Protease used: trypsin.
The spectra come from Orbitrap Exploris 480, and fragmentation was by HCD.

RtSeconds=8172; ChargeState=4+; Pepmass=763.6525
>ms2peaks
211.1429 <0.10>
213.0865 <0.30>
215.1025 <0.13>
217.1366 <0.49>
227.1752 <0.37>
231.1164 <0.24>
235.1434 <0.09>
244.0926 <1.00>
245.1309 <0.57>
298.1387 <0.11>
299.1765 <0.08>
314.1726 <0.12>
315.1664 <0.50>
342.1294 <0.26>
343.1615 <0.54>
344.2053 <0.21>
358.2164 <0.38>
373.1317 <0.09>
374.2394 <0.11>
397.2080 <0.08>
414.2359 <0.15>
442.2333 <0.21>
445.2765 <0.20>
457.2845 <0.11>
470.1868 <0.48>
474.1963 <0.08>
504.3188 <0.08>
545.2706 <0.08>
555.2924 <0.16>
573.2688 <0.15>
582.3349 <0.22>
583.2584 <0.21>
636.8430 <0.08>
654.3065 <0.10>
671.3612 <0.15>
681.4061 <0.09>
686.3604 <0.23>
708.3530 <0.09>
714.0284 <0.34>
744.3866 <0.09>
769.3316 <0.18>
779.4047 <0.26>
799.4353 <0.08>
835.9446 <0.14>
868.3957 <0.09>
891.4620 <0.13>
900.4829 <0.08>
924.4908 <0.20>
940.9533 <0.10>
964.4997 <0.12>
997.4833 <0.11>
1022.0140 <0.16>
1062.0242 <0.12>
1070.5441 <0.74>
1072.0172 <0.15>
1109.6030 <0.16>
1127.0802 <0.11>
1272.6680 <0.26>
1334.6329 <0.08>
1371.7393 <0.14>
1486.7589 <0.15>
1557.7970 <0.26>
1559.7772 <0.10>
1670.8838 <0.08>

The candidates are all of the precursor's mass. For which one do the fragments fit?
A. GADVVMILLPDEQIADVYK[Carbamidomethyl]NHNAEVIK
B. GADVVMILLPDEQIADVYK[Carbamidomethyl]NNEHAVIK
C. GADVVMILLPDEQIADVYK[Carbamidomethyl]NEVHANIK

(C)
Looking at matched b and y ions, we get 21 for A, 21 for B and 25 for C.

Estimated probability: 90%
What each peak is: b3 at 244.09; y18^2 at 1070.54; int MI at 245.13; b4 at 343.16; a4 at 315.17; int MI-CO at 217.14; int PDEQ at 470.19; int MIL at 358.22; int IL at 227.18; y18^3 at 714.03; int PD at 213.09; y13^2 at 779.40; y13 at 1557.80; int PDE at 342.13; y10 at 1272.67; int VM at 231.12; b7 at 686.36; y5 at 582.33; b5 at 442.23; y8 at 924.49; y4 at 445.28; y17^2 at 1022.01; y9 at 1109.60; a5 at 414.24; b6 at 573.27; y12 at 1486.76; y14^2 at 835.94; y11 at 1371.74; y15-NH3^2 at 891.46; int DV at 215.10; y16^2 at 964.50; y18-NH3^2 at 1062.02; int DVV at 314.17; y19^2 at 1127.08; y3 at 374.24; int VMIL at 457.28; int LP at 211.14; int PDEQIA at 654.31; y6 at 681.41; y7-NH3^2 at 397.21; y14 at 1670.88; b8 at 799.44; y10^2 at 636.84